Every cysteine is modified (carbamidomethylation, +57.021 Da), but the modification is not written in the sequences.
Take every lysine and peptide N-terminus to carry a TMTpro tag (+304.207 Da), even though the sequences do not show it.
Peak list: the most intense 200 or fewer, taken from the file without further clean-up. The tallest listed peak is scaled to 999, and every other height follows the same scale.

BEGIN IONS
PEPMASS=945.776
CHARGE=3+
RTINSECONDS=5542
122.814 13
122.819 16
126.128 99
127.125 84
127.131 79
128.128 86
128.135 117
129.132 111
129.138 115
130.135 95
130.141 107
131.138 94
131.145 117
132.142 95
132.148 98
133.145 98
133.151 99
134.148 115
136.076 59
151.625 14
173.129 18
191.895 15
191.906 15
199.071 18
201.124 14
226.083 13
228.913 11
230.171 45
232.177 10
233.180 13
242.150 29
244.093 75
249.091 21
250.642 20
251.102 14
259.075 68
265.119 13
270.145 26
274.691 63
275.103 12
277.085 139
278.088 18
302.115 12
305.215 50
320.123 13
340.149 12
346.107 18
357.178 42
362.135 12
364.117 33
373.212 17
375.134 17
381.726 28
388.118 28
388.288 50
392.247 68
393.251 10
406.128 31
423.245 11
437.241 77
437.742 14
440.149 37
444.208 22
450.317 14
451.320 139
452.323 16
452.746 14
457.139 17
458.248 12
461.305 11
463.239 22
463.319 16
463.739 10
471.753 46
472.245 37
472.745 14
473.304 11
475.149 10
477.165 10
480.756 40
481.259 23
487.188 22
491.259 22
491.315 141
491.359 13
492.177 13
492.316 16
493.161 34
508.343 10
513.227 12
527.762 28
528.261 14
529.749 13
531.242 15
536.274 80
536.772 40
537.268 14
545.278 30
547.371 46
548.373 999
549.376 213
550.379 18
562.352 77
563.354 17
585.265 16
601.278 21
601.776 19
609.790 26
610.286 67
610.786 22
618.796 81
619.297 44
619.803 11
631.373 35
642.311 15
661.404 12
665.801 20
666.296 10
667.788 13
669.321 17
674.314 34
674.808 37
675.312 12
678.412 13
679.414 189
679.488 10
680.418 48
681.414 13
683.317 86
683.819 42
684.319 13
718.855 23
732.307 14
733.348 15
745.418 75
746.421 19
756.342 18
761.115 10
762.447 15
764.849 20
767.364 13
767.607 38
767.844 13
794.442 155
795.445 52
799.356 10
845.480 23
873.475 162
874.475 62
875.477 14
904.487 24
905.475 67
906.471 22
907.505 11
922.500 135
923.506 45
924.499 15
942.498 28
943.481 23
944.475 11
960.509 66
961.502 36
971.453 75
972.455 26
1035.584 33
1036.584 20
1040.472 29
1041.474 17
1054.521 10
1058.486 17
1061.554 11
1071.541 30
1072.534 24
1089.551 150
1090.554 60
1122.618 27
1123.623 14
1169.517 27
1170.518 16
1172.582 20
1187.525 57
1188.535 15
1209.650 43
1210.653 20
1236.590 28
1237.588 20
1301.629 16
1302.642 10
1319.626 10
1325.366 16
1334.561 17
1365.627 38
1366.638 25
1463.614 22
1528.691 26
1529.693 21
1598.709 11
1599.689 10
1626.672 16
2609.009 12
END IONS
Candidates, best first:
1. SVAS[Phospho]NQSEM[Oxidation]EYSSLQDMPK (99%)
Formula: C103[13C]14H190N25[15N]4O45PS2
Calculated mass: 2834.3001 Da
Cleavages seen: 16 of 18
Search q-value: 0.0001
Source protein: Cell cycle and apoptosis regulator protein 2 (Ccar2, Q8VDP4)
Position in protein: 674-692
Observed mass: 2834.306 Da
Fragment matches: 126.128: reporter | 127.125: reporter | 127.131: reporter | 128.128: reporter | 128.135: reporter | 129.132: reporter | 129.138: reporter | 130.135: reporter | 130.141: reporter | 131.138: reporter | 131.145: reporter | 132.142: reporter | 132.148: reporter | 133.145: reporter | 133.151: reporter | 134.148: reporter | 136.076: imm Y | 173.129: internal-SL-CO | 201.124: internal-SL | 242.150: internal-LQ | 244.093: internal-QD | 249.091: internal-EM[Oxidation]-CO | 251.102: internal-YS | 259.075: internal-EM[Oxidation]-H2O | 274.691: y2++ | 277.085: internal-EM[Oxidation] | 278.088: internal-EM[Oxidation] 13C | 305.215: tag ion | 346.107: internal-SEM[Oxidation]-H2O | 357.178: internal-LQD | 364.117: internal-SEM[Oxidation] | 375.134: internal-QDM | 388.118: internal-EM[Oxidation]E-H2O | 392.247: b1 | 393.251: b1 13C | 406.128: internal-EM[Oxidation]E | 440.149: internal-M[Oxidation]EY | 444.208: internal-SLQD | 451.320: y1 | 452.323: y1 13C | 452.746: y5-H2O++ | 463.319: a2 | 473.304: b2-H2O | 491.315: b2 | 492.177: internal-QSEM[Oxidation] | 492.316: b2 13C | 493.161: internal-SEM[Oxidation]E | 548.373: y2 | 549.376: y2 13C | 550.379: y2 13C2 | 562.352: b3 | 563.354: b3 13C | 631.373: b4-H3PO4 | 661.404: y3-H2O | 679.414: y3 | 680.418: y3 13C | 745.418: b5-H3PO4 | 746.421: b5-H3PO4 13C | 794.442: y4 | 795.445: y4 13C | 873.475: b6-H3PO4 | 874.475: b6-H3PO4 13C | 875.477: b6-H3PO4 13C2 | 904.487: y5-H2O | 905.475: y5-NH3 | 906.471: y5-NH3 13C | 922.500: y5 | 923.506: y5 13C | 960.509: b7-H3PO4 | 971.453: b6 | 972.455: b6 13C | 1035.584: y6 | 1036.584: y6 13C | 1040.472: b7-H2O | 1041.474: b7-H2O 13C | 1058.486: b7 | 1089.551: b8-H3PO4 | 1090.554: b8-H3PO4 13C | 1122.618: y7 | 1123.623: y7 13C | 1169.517: b8-H2O | 1170.518: b8-H2O 13C | 1187.525: b8 | 1188.535: b8 13C | 1209.650: y8 | 1210.653: y8 13C | 1236.590: b9-H3PO4 | 1237.588: b9-H3PO4 13C | 1334.561: b9 | 1365.627: b10-H3PO4 | 1366.638: b10-H3PO4 13C | 1463.614: b10 | 1528.691: b11-H3PO4 | 1529.693: b11-H3PO4 13C | 1626.672: b11

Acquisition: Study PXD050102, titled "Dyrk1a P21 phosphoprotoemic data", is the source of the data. Sample source (organism): Mus musculus. Conditions of this sample: material: whole brain; time: postnatal day 21; extract: phosphopeptide immunoaffinity enrichment. Protein cleavage by trypsin. Instrument: Orbitrap Fusion; fragmentation: HCD.